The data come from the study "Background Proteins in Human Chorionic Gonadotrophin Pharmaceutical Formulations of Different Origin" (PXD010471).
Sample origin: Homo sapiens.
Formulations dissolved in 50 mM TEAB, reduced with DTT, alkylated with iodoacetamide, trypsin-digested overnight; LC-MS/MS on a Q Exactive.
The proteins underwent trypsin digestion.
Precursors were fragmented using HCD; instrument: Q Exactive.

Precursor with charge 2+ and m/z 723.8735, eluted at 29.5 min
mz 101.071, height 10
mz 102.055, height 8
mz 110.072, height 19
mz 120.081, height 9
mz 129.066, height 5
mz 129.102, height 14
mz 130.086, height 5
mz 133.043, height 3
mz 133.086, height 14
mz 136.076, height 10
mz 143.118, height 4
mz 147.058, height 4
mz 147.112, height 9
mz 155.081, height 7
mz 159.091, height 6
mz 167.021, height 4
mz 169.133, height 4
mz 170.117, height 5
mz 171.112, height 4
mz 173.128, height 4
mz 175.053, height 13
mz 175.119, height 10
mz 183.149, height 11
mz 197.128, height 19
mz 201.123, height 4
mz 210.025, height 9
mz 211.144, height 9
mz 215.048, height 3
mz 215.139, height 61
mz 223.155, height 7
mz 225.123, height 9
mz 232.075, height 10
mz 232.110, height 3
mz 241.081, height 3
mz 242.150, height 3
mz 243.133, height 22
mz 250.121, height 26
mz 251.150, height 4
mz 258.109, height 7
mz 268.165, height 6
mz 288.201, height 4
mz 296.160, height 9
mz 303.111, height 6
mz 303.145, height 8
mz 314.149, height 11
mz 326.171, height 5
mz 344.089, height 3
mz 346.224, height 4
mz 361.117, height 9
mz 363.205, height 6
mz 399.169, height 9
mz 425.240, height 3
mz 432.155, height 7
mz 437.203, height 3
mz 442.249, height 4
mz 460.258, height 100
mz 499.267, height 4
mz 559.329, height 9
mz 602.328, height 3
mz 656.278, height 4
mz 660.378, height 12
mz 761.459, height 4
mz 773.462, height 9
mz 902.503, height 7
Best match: ELACQEITVPLCK
Estimated probability: 99%
Calculated monoisotopic mass: 1445.7258 Da
From protein: Frizzled-8 (FZD8, Q9H461)
Position in protein: 32-44
Stretches of unproven order: E1-L2, A3-Q5
Peak labels:
460.258 → y4+
215.139 → a2+
250.121 → y2+
243.133 → b2+
197.128 → internal-VP
129.102 → y1-H2O+
175.053 → internal-AC
660.378 → y6+
183.149 → internal-PL-CO
232.075 → internal-CQ
101.071 → imm Q
399.169 → b4-H2O+
211.144 → internal-PL
147.112 → y1+
225.123 → b2-H2O+
296.160 → b3-H2O+
361.117 → internal-CQE
559.329 → y5+
773.462 → y7+
102.055 → a1+
258.109 → internal-QE
902.503 → y8+
432.155 → internal-ACQE
303.111 → internal-ACQ
363.205 → y3+
130.086 → y1-NH3+
442.249 → y4-H2O+
173.128 → internal-TV-CO
201.123 → internal-TV
147.058 → internal-AC-CO
169.133 → internal-VP-CO
232.110 → y2-H2O+